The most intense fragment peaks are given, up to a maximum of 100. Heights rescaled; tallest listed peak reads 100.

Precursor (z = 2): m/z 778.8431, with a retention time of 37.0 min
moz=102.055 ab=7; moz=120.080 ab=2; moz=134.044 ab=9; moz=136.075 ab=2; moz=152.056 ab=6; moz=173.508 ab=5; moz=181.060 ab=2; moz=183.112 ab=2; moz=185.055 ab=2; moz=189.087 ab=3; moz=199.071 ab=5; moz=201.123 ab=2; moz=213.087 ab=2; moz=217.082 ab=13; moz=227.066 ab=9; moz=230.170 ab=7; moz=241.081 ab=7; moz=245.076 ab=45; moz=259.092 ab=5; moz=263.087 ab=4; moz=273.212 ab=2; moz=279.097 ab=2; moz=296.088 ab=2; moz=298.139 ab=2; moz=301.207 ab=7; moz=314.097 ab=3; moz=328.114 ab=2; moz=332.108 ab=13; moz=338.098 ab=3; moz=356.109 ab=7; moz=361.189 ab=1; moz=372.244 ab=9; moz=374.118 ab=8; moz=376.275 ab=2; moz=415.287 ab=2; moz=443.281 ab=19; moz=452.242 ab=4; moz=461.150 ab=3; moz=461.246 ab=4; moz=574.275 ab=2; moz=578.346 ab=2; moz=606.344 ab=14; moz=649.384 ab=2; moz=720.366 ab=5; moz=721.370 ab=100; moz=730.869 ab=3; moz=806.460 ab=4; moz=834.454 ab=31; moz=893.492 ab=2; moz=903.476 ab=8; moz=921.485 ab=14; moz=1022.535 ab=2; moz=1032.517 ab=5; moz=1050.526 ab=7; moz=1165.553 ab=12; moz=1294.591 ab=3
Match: (+229.16)-AAAYDISEDEED (prob. 99%)
Calculated mass: 1555.6729 Da
Error: -0.8 ppm
Backbone bonds with an ion: 11 of 11
Protein: Choline-phosphate cytidylyltransferase A (PCYT1A, P49585)
Observed mass: 1555.672 Da
Order taken from the database: none
Matched peaks:
102.055	Imm-E
134.044	y1
136.075	Imm-Y
183.112	internal IS-H2O
189.087	internal SE-CO
199.071	internal SE-H2O
201.123	internal IS
217.082	internal SE
230.170	whole tag
241.081	internal EE-H2O
245.076	y2-H2O
259.092	internal EE
263.087	y2
273.212	a1
279.097	internal YD
301.207	b1
314.097	internal SED-H2O
332.108	internal SED
372.244	b2
374.118	y3-H2O
415.287	a3
443.281	b3
461.150	internal SEDE
578.346	a4
606.344	b4
721.370	b5
806.460	a6
834.454	b6
893.492	a7
903.476	b7-H2O
921.485	b7
1022.535	a8
1032.517	b8-H2O
1050.526	b8
1165.553	b9
1294.591	b10

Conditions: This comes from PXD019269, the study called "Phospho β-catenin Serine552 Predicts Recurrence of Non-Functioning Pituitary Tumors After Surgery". Species of origin: Homo sapiens. SDS lysis of frozen tumour tissue, pooling per subgroup, trypsin digestion, TMT 4-plex labelling, basic pH RP fractionation into 12 fractions, TiO2 phosphopeptide enrichment; nanoLC-MS/MS on Orbitrap Fusion/Velos, HCD, data-dependent. Experimental condition: material: pituitary tumour tissue; clinical group: non-functioning pituitary tumour; extract: TiO2 phosphopeptide enrichment; tmt channels: non-invasive/non-recurrent (126), invasive (127, 129), recurrent (130); fraction: bRPLC fraction 3. The proteins underwent trypsin digestion. Fragmentation type: HCD.